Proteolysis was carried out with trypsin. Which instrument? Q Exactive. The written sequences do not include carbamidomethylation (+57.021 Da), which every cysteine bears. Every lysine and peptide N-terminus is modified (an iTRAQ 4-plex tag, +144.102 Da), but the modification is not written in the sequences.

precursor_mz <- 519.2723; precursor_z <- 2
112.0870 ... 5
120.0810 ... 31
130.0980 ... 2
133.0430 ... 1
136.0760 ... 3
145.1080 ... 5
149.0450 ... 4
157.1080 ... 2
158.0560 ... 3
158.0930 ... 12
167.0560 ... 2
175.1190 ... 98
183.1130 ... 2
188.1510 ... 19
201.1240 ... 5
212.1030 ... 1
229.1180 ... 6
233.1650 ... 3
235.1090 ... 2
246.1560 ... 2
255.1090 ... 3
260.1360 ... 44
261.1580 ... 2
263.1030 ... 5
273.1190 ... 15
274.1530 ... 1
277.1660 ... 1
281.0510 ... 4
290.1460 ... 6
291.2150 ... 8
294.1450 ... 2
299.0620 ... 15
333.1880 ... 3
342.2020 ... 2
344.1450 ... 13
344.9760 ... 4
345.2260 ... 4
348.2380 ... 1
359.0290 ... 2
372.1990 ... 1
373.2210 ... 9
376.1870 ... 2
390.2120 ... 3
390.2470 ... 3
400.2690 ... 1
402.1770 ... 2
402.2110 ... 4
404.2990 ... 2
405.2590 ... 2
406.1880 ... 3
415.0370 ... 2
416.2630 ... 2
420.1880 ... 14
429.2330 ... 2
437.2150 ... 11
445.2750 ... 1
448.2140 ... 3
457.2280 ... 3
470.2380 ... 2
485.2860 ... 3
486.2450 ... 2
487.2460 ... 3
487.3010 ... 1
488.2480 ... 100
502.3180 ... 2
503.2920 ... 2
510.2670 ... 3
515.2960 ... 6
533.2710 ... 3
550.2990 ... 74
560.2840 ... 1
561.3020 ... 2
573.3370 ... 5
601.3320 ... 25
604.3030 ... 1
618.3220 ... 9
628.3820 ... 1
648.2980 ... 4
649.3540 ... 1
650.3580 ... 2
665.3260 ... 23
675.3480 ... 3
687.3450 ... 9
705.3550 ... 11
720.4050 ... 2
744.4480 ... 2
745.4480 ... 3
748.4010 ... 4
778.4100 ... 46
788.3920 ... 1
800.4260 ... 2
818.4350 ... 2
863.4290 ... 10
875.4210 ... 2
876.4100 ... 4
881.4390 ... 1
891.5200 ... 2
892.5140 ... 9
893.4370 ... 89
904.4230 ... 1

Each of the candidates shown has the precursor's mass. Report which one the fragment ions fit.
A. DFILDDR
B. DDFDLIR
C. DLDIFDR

C fits best. The b and y ion matches total 6 for A, 4 for B and 12 for C.

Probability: 99%
Matched peaks: y1 175.1190 | y2 290.1460 | y3 437.2150 | y4 550.2990 | y5 665.3260 | y6 778.4100 | b1 260.1360 | b2 373.2210 | b3 488.2480 | b4 601.3320 | b5 748.4010 | b6 863.4290 | y1-H2O 157.1080 | y1-NH3 158.0930 | y2-NH3 273.1190 | y3-NH3 420.1880 | y4-NH3 533.2710 | y5-NH3 648.2980 | b3-H2O 470.2380 | a2 345.2260 | a4 573.3370 | a5 720.4050 | prec-H2O++ 510.2670 | int. LD-CO 201.1240 | int. LD 229.1180 | int. IF-CO 233.1650 | int. FD-CO 235.1090 | int. IF 261.1580 | int. FD 263.1030 | int. LDI 342.2020 | int. DIF 376.1870 | imm R-NH3 112.0870 | imm F 120.0810 | intact tag 145.1080